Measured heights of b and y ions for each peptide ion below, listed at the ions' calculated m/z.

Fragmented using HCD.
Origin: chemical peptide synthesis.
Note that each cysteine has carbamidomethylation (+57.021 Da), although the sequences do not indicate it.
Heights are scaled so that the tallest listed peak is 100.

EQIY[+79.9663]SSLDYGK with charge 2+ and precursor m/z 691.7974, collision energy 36
367.198; 100 = y3,
204.134; 70 = y2,
482.225; 55 = y4,
769.373; 55 = y7,
1012.402; 51 = y8,
258.108; 44 = b2,
147.113; 43 = y1,
682.341; 28 = y6,
1125.486; 23 = y9,
595.309; 16 = y5,
563.247; 13 = y9²⁺,
371.193; 3 = b3

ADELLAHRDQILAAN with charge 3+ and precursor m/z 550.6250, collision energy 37
575.286; 100 = b10²⁺,
133.061; 91 = y1,
631.828; 44 = b11²⁺,
187.071; 35 = b2,
316.114; 35 = b3,
429.198; 17 = b4,
511.257; 16 = b9²⁺,
688.370; 15 = b12²⁺,
204.098; 12 = y2,
723.889; 7 = b13²⁺,
542.282; 5 = b5,
1149.565; 5 = b10,
906.479; 3 = b8,
1021.506; 3 = b9,
453.743; 2 = b8²⁺,
613.319; 2 = b6,
750.378; 2 = b7,
1262.649; 2 = b11

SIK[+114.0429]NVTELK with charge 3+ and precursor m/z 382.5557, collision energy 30
490.287; 100 = y4,
260.197; 77 = y2,
147.113; 45 = y1,
201.123; 24 = b2,
703.398; 23 = y6,
589.356; 22 = y5,
389.239; 19 = y3,
443.261; 12 = b3,
557.304; 9 = b4,
473.272; 6 = y7²⁺,
500.277; 4 = b8²⁺,
245.647; 3 = y4²⁺,
222.134; 2 = b3²⁺,
295.181; 2 = y5²⁺,
352.203; 2 = y6²⁺,
656.373; 2 = b5,
279.156; 1 = b4²⁺

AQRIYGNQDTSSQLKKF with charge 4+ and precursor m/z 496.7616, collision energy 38
356.204; 100 = b3,
294.181; 77 = y2,
469.288; 53 = b4,
166.086; 49 = y1,
689.373; 41 = b6,
422.276; 40 = y3,
419.245; 30 = y7²⁺,
803.416; 29 = b7,
375.729; 26 = y6²⁺,
469.769; 26 = y8²⁺,
632.352; 25 = b5,
527.282; 21 = y9²⁺,
535.360; 21 = y4,
837.483; 21 = y7,
750.451; 19 = y6,
200.103; 18 = b2,
178.606; 14 = b3²⁺,
663.419; 10 = y5,
402.212; 7 = b7²⁺,
938.531; 7 = y8,
1053.557; 4 = y9,
235.148; 3 = b4²⁺,
268.184; 3 = y4²⁺,
676.844; 3 = y12²⁺,
332.213; 1 = y5²⁺,
466.241; 1 = b8²⁺

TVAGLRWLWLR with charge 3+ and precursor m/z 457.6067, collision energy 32
585.848; 100 = y9²⁺,
175.119; 9 = y1,
550.330; 9 = y8²⁺,
201.123; 8 = b2,
635.383; 8 = y10²⁺,
773.446; 4 = y5,
474.282; 3 = y3,
587.366; 2 = y4,
288.203; 1 = y2

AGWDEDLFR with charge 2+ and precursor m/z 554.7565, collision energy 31
794.368; 100 = y6,
679.341; 38 = y5,
550.298; 22 = y4,
435.271; 16 = y3,
322.187; 14 = y2,
1037.469; 12 = y8,
980.447; 11 = y7,
175.119; 10 = y1,
315.145; 8 = b3,
490.727; 8 = y7²⁺,
430.172; 6 = b4,
129.066; 5 = b2,
519.238; 1 = y8²⁺

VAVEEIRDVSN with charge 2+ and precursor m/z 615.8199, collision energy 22
171.113; 100 = b2,
220.093; 82 = y2,
530.767; 77 = y9²⁺,
549.793; 66 = b10²⁺,
961.458; 63 = y8,
1011.547; 58 = b9,
270.181; 52 = b3,
506.277; 46 = b9²⁺,
1060.527; 45 = y9,
832.416; 36 = y7,
590.289; 34 = y5,
133.061; 29 = y1,
399.224; 28 = b4,
703.373; 27 = y6,
528.266; 21 = b5,
456.743; 17 = b8²⁺,
1098.579; 17 = b10,
912.479; 15 = b8,
1131.564; 12 = y10,
641.350; 11 = b6,
797.452; 9 = b7,
566.286; 6 = y10²⁺,
434.188; 5 = y4,
319.161; 3 = y3,
481.233; 3 = y8²⁺

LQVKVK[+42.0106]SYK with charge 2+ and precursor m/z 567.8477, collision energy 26
567.314; 100 = y4,
893.545; 67 = y7,
242.150; 58 = b2,
794.477; 36 = y6,
511.306; 19 = y8²⁺,
447.276; 16 = y7²⁺,
666.382; 15 = y5,
147.113; 14 = y1,
341.218; 10 = b3,
397.208; 8 = y3,
738.487; 4 = b6,
825.519; 3 = b7,
310.176; 2 = y2